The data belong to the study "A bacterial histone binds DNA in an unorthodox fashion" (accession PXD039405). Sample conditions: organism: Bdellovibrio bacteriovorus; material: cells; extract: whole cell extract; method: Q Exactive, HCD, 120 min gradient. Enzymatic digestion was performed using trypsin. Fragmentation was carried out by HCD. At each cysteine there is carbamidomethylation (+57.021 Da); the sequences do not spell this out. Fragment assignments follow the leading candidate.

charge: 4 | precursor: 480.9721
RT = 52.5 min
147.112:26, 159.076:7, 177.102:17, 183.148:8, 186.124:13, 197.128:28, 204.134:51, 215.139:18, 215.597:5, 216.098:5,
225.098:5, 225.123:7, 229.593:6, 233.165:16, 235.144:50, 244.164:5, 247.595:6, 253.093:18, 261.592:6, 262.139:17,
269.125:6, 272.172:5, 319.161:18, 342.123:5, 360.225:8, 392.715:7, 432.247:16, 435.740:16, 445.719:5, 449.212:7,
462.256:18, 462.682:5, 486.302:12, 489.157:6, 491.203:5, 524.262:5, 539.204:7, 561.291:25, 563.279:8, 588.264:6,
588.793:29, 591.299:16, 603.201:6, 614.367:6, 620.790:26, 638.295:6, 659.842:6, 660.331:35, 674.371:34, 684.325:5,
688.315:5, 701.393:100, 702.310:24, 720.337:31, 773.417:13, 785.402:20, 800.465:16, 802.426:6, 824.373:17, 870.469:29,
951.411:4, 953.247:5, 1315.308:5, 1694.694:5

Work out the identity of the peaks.
y_1 = 147.112, y_2 = 204.134, y_4 = 360.225, y_8 = 660.331, y_9 = 773.417, y_10 = 870.469, y_10++ = 435.740, y_14++ = 659.842, b_3 = 342.123, b_4 = 489.157, b_5 = 603.201, y_2-H2O = 186.124, b_5-CH4SO = 539.204, internal-PVDH = 449.212

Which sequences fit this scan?
GM(+15.99)HM(+15.99)NPVDHPLGGGEGVGK, 0.99